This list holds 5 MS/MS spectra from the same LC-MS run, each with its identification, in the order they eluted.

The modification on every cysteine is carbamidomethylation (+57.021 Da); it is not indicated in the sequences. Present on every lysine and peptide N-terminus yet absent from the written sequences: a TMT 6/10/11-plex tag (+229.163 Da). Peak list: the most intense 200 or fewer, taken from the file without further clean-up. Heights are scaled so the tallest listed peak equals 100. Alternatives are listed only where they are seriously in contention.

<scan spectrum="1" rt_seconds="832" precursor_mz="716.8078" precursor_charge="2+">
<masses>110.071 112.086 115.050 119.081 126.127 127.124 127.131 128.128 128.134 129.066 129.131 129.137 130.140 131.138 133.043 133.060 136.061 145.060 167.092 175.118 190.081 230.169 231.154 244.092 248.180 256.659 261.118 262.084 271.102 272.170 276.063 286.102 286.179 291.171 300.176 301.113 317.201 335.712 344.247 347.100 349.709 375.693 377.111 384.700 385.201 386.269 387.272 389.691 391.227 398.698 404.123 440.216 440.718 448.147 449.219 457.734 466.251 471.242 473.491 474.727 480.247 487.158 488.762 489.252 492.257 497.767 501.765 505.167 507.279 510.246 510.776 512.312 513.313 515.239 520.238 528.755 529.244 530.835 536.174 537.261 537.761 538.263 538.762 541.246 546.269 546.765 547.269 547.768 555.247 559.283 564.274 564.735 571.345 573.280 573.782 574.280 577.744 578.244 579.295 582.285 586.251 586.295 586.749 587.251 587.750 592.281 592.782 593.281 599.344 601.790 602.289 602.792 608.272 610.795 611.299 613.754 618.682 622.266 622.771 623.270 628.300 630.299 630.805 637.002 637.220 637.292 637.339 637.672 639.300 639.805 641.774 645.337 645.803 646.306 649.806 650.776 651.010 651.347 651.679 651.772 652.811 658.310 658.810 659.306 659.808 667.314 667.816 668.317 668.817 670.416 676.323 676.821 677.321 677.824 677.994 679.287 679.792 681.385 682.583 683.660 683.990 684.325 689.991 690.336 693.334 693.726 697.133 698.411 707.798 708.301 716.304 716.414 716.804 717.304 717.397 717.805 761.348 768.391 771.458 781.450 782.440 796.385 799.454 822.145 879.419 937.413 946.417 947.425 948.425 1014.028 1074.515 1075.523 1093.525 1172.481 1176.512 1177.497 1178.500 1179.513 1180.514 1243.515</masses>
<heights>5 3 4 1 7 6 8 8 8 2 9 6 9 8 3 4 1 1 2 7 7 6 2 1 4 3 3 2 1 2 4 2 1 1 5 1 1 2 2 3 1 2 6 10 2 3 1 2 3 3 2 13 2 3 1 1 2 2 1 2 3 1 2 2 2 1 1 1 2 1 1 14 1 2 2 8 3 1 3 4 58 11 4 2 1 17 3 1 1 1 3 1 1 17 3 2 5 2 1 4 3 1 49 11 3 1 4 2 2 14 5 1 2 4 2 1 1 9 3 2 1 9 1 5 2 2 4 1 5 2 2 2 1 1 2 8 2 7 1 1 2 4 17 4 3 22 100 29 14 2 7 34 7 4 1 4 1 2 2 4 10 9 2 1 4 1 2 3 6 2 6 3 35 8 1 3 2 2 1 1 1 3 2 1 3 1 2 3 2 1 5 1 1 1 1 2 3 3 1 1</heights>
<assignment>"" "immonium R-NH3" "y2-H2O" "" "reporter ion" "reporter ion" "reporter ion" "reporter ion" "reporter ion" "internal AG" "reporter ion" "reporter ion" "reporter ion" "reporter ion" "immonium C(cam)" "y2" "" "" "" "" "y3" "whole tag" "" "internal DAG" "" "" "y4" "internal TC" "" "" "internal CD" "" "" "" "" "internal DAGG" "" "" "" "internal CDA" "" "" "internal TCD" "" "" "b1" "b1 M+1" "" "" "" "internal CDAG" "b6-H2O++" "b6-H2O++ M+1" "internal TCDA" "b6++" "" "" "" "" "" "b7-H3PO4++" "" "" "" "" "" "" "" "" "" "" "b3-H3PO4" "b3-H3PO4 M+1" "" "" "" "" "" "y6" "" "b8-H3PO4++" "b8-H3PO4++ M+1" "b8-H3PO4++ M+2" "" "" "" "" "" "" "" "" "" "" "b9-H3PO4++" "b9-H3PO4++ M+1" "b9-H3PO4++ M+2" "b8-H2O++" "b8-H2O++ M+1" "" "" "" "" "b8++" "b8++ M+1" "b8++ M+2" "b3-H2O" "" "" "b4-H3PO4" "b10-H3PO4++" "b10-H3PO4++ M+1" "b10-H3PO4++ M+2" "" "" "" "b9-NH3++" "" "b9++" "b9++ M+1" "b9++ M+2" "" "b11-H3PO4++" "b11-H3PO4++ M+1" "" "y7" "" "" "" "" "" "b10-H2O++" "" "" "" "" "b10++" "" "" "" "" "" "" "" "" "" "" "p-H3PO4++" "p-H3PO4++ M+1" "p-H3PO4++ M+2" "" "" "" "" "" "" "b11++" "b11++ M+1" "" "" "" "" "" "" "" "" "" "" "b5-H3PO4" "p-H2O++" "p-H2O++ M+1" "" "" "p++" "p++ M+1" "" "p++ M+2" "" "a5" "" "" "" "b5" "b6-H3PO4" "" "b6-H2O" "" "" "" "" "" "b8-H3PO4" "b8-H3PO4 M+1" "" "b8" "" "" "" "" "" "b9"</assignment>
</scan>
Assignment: RGS[Phospho]SVTCDAGGG [fairly high, 95%]
PTMs: phosphorylation on S3
Calculated mass: 1431.6016 Da
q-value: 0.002
Order not shown by the fragments: G2-V5, C7-D8

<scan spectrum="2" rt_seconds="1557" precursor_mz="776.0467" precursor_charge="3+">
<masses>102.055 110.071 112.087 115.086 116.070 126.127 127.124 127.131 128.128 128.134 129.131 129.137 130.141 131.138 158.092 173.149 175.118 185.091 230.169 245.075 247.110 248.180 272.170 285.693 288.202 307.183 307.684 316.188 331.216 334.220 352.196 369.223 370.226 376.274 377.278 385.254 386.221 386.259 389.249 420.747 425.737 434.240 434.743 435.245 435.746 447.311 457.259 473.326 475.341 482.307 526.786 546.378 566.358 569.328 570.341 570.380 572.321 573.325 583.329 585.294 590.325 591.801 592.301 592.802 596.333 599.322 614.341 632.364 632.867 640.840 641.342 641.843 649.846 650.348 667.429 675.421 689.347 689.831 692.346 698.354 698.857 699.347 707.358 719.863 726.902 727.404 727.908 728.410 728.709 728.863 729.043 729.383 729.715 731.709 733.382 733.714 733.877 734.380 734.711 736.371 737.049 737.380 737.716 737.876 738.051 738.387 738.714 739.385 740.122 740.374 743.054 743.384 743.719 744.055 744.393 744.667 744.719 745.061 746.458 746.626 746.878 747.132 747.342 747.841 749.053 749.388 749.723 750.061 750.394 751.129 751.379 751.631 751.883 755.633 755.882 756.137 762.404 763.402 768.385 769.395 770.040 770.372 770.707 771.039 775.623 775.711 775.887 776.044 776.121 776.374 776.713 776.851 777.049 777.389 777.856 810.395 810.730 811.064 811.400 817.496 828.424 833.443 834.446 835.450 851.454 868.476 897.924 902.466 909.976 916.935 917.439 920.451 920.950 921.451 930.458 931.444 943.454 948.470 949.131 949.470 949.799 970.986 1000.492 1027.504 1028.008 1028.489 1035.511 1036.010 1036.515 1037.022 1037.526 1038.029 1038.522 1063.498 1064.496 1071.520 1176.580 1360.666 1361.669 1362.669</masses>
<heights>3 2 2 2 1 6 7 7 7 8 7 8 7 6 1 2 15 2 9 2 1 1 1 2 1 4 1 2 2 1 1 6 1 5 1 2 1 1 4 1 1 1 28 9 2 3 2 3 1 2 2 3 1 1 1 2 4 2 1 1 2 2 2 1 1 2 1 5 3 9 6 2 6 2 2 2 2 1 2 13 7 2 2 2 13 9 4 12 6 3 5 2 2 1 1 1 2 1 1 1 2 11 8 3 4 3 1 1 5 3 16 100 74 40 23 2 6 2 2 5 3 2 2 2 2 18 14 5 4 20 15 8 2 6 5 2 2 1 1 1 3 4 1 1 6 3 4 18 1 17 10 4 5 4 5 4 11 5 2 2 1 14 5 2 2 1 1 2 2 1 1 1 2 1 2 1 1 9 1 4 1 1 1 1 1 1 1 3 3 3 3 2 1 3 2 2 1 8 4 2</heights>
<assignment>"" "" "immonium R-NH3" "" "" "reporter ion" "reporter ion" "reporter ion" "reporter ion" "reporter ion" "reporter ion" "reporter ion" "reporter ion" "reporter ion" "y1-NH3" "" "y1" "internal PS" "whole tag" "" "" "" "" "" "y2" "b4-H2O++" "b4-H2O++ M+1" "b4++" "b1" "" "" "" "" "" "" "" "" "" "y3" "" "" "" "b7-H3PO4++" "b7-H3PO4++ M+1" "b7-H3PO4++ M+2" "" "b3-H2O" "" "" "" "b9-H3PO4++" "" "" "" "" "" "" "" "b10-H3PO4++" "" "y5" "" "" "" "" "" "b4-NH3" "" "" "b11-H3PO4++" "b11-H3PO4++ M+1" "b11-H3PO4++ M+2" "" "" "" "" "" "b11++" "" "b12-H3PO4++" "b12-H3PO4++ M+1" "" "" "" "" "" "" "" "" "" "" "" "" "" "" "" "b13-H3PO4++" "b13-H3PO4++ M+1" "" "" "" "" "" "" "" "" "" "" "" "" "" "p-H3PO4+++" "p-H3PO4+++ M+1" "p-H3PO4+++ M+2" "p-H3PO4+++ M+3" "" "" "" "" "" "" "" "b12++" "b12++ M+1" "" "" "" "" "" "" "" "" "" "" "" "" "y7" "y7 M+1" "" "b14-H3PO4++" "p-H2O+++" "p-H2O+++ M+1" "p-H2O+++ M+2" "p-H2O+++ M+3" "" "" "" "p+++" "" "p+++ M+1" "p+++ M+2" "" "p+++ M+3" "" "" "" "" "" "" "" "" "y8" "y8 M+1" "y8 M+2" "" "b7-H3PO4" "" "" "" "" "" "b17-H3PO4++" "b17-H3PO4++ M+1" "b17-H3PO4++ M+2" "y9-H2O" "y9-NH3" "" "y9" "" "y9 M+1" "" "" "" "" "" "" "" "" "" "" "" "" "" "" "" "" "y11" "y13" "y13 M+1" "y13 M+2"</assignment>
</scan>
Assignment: TGSRPGT[Phospho]PSIDN[Deamidated]AATSNTLR [fairly high, 90%]
PTMs: phosphorylation on T7 and deamidation on N12
Calculated mass: 2325.1165 Da
Order not shown by the fragments: G2-R4, P5-T7, P8-S9, I10-D11, A14-T15, S16-N17

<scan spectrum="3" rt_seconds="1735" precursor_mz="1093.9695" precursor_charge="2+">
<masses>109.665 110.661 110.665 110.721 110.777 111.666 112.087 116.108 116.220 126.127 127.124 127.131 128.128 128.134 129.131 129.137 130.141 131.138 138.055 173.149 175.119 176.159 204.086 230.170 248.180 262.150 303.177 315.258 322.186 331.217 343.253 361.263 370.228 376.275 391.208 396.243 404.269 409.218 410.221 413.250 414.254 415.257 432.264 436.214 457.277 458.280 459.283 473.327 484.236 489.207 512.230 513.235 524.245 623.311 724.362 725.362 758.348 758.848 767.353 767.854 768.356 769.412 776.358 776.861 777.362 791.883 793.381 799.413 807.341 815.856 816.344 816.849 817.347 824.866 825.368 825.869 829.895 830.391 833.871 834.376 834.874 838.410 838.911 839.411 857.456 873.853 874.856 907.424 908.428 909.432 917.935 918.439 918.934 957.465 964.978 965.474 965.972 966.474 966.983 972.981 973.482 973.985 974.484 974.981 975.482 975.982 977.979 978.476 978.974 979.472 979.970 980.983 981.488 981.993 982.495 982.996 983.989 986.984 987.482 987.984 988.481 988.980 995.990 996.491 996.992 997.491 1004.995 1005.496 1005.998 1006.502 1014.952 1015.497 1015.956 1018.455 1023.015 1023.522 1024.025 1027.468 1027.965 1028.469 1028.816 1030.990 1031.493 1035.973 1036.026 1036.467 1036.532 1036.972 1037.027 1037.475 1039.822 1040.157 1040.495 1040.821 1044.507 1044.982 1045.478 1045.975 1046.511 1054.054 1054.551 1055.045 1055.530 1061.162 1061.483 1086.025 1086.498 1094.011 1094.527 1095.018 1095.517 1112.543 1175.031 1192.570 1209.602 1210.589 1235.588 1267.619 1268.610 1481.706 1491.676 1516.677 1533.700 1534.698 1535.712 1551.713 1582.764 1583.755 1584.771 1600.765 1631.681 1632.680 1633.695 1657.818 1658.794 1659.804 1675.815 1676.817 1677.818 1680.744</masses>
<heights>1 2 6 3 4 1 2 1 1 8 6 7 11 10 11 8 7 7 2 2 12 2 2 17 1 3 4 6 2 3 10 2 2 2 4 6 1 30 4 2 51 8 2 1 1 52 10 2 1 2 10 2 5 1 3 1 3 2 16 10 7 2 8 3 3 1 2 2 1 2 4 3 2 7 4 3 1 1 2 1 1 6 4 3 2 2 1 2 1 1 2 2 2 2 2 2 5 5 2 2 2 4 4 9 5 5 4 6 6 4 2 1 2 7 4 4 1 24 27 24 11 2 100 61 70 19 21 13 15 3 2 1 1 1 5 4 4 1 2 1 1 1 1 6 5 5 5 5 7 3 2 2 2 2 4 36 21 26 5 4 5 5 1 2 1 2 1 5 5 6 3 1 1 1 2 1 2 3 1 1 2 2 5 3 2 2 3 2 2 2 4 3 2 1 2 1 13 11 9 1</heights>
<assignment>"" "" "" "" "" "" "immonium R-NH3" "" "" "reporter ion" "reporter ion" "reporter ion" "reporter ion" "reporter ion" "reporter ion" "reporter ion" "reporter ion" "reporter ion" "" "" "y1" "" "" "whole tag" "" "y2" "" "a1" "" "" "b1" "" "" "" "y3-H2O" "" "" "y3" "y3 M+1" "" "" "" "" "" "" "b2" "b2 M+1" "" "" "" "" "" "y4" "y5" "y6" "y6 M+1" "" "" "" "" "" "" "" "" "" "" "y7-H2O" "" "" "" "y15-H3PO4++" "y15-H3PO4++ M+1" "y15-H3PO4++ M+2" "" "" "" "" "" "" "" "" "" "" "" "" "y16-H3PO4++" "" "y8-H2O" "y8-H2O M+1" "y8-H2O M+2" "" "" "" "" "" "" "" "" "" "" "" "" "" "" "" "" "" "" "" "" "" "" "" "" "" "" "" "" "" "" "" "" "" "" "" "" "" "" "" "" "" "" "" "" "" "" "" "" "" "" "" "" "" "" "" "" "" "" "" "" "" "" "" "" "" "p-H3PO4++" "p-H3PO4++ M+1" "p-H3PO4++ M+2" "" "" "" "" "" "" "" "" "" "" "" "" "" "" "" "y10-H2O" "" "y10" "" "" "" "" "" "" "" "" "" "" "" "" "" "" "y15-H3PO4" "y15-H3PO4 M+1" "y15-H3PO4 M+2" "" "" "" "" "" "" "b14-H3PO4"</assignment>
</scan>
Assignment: IN[Deamidated]GT[Phospho]GGS[Phospho]RENSTVDFSR [fairly high, 90%]
PTMs: deamidation on N2, phosphorylation on T4 and phosphorylation on S7
Calculated mass: 2185.9245 Da
Order not shown by the fragments: G3-S7, R8-S11

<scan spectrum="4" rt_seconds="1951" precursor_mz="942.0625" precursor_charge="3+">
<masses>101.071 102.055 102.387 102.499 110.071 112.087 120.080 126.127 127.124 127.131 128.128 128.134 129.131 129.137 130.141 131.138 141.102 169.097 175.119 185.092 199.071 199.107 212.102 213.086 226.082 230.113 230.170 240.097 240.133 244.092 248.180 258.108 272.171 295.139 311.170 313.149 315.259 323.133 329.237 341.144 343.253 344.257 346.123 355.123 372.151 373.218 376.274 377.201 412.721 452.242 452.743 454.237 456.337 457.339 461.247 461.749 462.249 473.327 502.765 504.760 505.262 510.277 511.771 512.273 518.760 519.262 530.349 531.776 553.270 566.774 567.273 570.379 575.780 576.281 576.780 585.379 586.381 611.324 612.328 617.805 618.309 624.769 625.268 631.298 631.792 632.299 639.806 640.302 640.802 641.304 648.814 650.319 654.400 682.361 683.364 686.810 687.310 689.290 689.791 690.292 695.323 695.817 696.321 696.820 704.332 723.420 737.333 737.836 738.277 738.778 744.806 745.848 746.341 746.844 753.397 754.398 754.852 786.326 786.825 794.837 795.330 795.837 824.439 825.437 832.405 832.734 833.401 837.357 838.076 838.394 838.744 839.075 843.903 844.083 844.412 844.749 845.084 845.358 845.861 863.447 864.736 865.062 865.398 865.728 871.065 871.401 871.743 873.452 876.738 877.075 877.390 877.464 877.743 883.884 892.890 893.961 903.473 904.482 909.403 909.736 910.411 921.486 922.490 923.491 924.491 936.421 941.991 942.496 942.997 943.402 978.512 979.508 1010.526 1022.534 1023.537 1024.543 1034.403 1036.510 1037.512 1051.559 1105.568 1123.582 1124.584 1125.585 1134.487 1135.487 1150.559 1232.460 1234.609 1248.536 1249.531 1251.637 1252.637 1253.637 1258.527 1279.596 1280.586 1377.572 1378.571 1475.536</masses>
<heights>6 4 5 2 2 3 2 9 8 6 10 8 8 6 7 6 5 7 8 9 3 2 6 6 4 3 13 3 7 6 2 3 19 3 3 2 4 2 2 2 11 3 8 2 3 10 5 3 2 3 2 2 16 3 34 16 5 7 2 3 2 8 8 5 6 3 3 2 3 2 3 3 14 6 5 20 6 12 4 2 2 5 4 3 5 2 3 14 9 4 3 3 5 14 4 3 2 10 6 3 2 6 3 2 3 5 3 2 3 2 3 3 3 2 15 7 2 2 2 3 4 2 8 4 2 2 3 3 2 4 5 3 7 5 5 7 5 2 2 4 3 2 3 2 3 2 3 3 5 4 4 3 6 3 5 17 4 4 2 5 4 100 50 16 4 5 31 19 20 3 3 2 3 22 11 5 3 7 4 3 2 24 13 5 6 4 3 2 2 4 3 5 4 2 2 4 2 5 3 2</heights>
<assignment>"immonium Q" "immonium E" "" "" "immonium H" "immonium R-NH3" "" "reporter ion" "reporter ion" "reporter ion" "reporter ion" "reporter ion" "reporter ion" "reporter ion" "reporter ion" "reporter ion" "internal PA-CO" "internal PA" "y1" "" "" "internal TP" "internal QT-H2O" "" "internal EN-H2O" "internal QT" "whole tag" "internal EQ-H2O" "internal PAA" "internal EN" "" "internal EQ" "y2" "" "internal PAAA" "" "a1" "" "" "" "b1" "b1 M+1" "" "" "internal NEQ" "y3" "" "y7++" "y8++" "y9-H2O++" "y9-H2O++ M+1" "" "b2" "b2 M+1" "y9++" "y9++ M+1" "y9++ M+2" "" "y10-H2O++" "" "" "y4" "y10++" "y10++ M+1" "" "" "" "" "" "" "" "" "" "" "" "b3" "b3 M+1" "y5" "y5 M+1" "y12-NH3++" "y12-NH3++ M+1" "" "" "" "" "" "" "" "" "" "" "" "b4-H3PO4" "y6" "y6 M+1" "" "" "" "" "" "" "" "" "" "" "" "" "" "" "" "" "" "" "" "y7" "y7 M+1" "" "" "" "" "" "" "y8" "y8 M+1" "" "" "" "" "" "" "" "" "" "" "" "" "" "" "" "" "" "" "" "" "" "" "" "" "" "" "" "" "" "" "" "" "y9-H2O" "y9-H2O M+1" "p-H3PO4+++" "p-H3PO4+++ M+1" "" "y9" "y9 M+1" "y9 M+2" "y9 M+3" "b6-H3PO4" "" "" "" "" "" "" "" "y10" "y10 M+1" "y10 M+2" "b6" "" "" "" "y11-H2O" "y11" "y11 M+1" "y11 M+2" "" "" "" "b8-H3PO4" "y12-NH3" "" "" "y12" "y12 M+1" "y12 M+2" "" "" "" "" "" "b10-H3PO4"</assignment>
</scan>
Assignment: IIES[Phospho]S[Phospho]DS[Phospho]ENEQTTPAAATHTPR [high, 98%]
PTMs: phosphorylation on S4, phosphorylation on S5 and phosphorylation on S7
Calculated mass: 2823.1605 Da
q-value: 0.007
Order not shown by the fragments: S4-D6, S7-E10

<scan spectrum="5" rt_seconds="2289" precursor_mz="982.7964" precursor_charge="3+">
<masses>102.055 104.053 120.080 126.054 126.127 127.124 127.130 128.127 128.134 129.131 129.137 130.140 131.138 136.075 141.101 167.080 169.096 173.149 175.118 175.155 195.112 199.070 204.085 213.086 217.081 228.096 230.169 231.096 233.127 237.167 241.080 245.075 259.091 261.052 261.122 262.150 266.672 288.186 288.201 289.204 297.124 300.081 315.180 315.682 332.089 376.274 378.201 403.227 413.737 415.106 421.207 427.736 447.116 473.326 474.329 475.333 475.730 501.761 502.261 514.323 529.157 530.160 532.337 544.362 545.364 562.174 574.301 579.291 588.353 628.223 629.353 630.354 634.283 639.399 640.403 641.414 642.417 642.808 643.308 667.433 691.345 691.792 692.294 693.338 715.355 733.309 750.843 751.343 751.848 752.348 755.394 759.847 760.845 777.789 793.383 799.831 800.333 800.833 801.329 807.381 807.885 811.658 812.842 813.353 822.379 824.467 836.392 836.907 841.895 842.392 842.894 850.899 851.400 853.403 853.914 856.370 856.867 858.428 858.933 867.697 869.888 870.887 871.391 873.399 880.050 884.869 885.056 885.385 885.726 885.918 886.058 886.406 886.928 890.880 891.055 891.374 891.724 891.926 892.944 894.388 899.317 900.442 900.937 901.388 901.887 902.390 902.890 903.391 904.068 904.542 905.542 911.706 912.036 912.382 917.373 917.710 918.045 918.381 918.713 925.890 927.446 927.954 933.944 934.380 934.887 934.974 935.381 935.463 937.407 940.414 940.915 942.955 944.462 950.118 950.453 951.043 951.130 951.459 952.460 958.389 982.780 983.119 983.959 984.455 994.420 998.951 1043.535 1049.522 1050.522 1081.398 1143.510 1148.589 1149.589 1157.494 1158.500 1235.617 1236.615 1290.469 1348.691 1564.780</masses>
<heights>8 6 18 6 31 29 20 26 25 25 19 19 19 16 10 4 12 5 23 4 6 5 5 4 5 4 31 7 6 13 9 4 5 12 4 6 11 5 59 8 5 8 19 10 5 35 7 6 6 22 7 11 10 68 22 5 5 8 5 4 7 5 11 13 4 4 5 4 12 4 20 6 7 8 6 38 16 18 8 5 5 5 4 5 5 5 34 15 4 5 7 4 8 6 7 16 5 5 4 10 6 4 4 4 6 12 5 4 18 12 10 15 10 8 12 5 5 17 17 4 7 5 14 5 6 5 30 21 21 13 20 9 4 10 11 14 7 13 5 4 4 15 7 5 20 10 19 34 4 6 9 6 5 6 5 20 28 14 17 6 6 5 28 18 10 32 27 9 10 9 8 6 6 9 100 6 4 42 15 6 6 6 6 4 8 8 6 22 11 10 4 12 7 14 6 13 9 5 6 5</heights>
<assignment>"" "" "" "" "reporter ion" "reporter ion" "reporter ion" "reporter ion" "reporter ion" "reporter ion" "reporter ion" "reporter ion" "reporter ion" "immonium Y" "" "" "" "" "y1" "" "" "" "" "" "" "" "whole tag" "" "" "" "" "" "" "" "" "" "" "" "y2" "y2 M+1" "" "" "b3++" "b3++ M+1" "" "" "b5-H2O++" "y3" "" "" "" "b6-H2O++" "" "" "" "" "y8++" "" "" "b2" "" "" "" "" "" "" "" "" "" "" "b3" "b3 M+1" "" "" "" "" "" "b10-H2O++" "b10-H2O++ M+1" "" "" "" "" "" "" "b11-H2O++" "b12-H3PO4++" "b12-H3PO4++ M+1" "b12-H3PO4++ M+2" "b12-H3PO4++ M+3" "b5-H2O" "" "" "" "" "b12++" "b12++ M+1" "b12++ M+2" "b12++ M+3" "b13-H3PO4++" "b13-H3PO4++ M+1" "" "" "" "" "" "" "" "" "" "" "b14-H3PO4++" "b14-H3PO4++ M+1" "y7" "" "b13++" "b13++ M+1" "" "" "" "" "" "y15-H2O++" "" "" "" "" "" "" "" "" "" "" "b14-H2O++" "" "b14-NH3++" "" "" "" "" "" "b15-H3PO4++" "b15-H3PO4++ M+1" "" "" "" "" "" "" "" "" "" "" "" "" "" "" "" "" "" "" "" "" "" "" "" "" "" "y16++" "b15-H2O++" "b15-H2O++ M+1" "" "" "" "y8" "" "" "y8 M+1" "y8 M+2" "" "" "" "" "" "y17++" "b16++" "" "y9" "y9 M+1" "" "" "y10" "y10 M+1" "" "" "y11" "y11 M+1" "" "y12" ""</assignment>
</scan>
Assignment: QRN[Deamidated]GSVSNNDT[Phospho]DLSVVPYTADDIR [fairly high, 85%]
PTMs: deamidation on N3 and phosphorylation on T11
Calculated mass: 2945.3607 Da
Order not shown by the fragments: Q1-R2, G4-S7, N9-D12, Y18-D21

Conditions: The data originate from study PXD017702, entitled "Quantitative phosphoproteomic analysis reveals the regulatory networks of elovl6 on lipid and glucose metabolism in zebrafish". Source organism: Danio rerio. Liver lysis in 8 M urea, trypsin digestion, TMT labelling and pooling, high-pH reverse-phase fractionation into 6 fractions, IMAC phosphopeptide enrichment; nanoLC (EASY-nLC 1000) Q Exactive Plus DDA, HCD. Conditions of this sample: material: liver; extract: IMAC phosphopeptide enrichment; tmt mix: wild type and elovl6 knockout livers. Digested with trypsin. Fragment spectra were generated by HCD and measured on Q Exactive Plus.